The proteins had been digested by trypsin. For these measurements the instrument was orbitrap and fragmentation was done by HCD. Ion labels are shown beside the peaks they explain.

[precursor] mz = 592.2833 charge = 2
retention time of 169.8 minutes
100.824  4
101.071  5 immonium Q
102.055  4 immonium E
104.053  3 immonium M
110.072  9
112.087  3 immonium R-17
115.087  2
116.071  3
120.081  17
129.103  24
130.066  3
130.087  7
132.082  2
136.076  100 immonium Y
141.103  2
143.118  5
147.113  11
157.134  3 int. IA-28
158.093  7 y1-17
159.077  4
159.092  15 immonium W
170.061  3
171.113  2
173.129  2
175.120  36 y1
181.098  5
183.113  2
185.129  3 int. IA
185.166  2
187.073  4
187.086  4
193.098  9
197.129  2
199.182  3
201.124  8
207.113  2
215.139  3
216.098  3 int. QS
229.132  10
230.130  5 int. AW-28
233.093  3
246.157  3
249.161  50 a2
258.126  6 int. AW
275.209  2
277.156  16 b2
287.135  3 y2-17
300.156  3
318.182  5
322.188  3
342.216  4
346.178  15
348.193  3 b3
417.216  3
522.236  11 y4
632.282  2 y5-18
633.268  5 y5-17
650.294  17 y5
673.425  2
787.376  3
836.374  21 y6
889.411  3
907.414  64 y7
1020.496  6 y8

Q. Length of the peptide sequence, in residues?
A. A total of 9 residues.

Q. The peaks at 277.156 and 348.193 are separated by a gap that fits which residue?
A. Gap: 71.037 | Match: alanine (A) | Residue mass: 71.037

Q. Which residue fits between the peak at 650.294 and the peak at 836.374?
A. For a gap of 186.080, the match is tryptophan (W), with residue mass 186.079.

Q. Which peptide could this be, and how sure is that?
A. YIAWQSMER (99%)

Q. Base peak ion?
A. mz=136.076; ion=immonium Y; description=the immonium ion of tyrosine

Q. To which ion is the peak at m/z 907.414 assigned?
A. m/z 907.414 corresponds to y7, i.e. the last 7 residues (AWQSMER), charge 1+.

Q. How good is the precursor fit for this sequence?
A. We calculate m/z 592.2819, so the error is +2.4 ppm.